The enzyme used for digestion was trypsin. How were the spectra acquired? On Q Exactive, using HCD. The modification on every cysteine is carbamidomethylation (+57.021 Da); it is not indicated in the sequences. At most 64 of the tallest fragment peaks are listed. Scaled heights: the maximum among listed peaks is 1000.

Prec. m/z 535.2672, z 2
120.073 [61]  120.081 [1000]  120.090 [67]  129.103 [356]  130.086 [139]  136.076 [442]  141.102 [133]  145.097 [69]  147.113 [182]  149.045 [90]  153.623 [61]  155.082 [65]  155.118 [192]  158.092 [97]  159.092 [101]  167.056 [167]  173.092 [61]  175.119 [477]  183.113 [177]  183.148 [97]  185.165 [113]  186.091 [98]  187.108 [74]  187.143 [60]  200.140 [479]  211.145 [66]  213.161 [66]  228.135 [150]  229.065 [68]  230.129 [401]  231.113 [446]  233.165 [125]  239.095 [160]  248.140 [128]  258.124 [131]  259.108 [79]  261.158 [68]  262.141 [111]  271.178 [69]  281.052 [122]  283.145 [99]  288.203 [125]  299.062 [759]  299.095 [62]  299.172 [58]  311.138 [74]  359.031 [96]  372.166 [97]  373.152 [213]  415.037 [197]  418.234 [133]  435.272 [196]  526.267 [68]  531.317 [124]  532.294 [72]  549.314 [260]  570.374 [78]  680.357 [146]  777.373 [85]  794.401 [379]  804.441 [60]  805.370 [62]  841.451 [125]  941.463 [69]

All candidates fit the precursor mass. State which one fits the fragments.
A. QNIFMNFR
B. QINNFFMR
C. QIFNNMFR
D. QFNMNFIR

D; QFNMNFIR. How many b and y ions does each candidate match? 2 for A, 2 for B, 2 for C and 7 for D.

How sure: near certain, 99%
What each peak is: 175.119 (y1); 288.203 (y2); 435.272 (y3); 549.314 (y4); 680.357 (y5); 794.401 (y6); 941.463 (y7); 158.092 (y1-NH3); 271.178 (y2-NH3); 532.294 (y4-NH3); 777.373 (y6-NH3); 258.124 (b2-H2O); 259.108 (b2-NH3); 372.166 (b3-H2O); 373.152 (b3-NH3); 248.140 (a2); 120.081 (imm. F)